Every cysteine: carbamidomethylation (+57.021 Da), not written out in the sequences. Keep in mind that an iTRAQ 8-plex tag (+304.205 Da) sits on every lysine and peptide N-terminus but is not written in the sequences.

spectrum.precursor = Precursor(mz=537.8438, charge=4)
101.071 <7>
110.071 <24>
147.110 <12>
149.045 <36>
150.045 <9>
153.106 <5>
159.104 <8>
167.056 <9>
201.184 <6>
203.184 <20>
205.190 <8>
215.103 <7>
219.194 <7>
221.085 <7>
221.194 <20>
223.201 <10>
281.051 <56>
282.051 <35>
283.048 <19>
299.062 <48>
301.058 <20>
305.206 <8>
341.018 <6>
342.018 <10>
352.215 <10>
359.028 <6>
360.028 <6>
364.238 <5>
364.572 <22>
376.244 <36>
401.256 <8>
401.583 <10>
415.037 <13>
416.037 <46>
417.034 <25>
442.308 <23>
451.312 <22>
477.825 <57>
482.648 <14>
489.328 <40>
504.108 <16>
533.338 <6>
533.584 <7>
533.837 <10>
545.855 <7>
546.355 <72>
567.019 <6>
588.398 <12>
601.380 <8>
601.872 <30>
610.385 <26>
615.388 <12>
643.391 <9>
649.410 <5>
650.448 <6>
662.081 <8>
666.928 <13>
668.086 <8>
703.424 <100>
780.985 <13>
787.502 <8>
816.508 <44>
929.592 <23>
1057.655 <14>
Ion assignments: 101.07: imm(Q) | 110.07: imm(H) | 215.10: VD internal | 305.21: whole tag | 364.57: y4^3 | 376.24: b1 | 442.31: y2^2 | 451.31: y1 | 477.83: y3^2 | 482.65: y7^3 | 489.33: b2 | 533.34: precursor-H2O^4 | 533.58: precursor-NH3^4 | 533.84: precursor-NH3^4+i | 546.36: y4^2 | 588.40: b3 | 601.87: y5-NH3^2 | 610.39: y5^2 | 666.93: y6^2 | 703.42: b4 | 780.99: y8^2 | 816.51: b5 | 929.59: b6 | 1057.66: b7
Candidate: ALVDLLQHAKK [firm, 99%]
Modified residues: only the fixed ones | Molecular formula: C77[13C]21H170N25[15N]3O24 | Monoisotopic mass: 2147.3558 Da | Matched intensity: 52% | Backbone bonds with an ion: 10 of 10 | Precursor neutral mass: 2147.346 Da

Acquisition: Sample organism: Phaeodactylum tricornutum. Experimental condition: material: cells; fraction: fraction 1. Source instrument: LTQ Orbitrap Velos.